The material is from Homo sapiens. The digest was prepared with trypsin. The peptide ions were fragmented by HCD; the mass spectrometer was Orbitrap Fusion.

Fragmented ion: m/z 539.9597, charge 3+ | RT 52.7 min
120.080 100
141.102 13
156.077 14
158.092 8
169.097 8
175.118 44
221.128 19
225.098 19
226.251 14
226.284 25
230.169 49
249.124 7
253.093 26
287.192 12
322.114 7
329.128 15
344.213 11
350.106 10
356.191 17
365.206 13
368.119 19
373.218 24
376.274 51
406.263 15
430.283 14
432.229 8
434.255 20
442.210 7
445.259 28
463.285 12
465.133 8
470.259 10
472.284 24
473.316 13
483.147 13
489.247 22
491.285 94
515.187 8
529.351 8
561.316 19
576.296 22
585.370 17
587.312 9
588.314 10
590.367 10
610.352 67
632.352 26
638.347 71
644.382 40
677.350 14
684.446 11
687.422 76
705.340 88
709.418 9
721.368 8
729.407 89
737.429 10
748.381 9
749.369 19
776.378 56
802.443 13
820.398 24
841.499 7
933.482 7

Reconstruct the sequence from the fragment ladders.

Precursor m/z 539.9597 at 3+ works out to 1616.857 Da neutral mass.

Beginning at water plus a proton (19.018), read the y ions from the C-terminus:
y1 175.118: +156.100 = R
y? 561.316: +386.198 = an unread stretch
y? 632.352: +71.036 = A
y? 729.407: +97.055 = P
What remains between the final y ion and the whole peptide (MH+)? 888.46 = an unread stretch

From a start of one proton (1.007), the b ions read from the N-terminal end:
b1 344.213: +343.206 = N with the terminal +229.16
b2 445.259: +101.046 = T
b3 576.296: +131.037 = M
b4 705.340: +129.044 = E
b5 776.378: +71.038 = A

b 776.378 plus y 729.407 differs from the neutral mass plus two protons by 113.09 = L/I

Reading, N- to C-terminus: [TMT6plex]-NTMEALPA<gap 386.198>R (unresolved stretches are given as masses). Any L could be I.

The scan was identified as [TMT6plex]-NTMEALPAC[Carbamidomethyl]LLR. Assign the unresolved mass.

C[Carbamidomethyl]LL weighs 386.199, for the gap of 386.198.
The whole peptide comes to 1616.858 Da, against 1616.857 measured.

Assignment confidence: firm, 99%
Peak assignments:
158.09,y1-NH3+
175.12,y1+
230.17,whole tag
329.13,internal PAC[Carbamidomethyl]
344.21,b1+
365.21,y6++
442.21,internal LPAC[Carbamidomethyl]
445.26,b2+
561.32,y4+
576.30,b3+
587.31,y10++
632.35,y5+
677.35,a4+
705.34,b4+
729.41,y6+
748.38,a5+
776.38,b5+